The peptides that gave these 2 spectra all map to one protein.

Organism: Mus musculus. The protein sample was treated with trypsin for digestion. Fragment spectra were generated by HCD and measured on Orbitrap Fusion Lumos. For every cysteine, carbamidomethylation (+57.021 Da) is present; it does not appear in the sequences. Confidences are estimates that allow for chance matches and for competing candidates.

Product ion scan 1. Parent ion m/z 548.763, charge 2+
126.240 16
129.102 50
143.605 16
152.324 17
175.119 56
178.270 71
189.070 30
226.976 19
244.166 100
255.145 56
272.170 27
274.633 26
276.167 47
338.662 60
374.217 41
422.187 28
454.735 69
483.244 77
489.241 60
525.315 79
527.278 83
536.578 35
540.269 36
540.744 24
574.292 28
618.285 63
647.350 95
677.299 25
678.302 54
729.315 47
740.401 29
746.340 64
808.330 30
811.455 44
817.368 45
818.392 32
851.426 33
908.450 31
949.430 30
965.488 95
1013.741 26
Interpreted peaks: [(965.49, "y10"), (647.35, "y6"), (483.24, "y10^2+"), (454.74, "y9^2+"), (175.12, "y1"), (276.17, "y2"), (851.43, "y8"), (908.45, "y9"), (189.07, "b2")]
Matches: {"MGGGFGGKETR": "near certain, 99%"}
Probably co-isolated: QSVNHQMAQEDAQR/3 at m/z 547.92, with y3 374.22, y4 489.24, y5 618.29, y6 746.34

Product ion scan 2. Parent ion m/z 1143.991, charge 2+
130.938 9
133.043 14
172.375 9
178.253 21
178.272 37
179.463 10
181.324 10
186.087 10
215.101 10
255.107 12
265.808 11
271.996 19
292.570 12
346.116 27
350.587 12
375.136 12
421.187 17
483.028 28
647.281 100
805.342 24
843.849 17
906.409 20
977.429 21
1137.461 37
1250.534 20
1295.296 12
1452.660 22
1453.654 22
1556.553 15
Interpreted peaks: [(647.28, "y5"), (1137.46, "y10"), (346.12, "b3"), (805.34, "y7"), (1453.65, "y13 isotope"), (1452.66, "y13"), (977.43, "y9"), (906.41, "y8"), (1250.53, "y11"), (421.19, "y3"), (133.04, "immonium C(cam)"), (186.09, "b2"), (215.10, "internal-VD")]
Matches: {"NACVDQFTTLCATGTPENCK": "near certain, 99%"}

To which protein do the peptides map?
Xanthine dehydrogenase/oxidase (Xdh, Q00519).

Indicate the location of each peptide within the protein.
MGGGFGGKETR (797-807), NACVDQFTTLCATGTPENCK (1310-1329).

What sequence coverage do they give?
They account for 31 of the protein's 1335 residues (2%).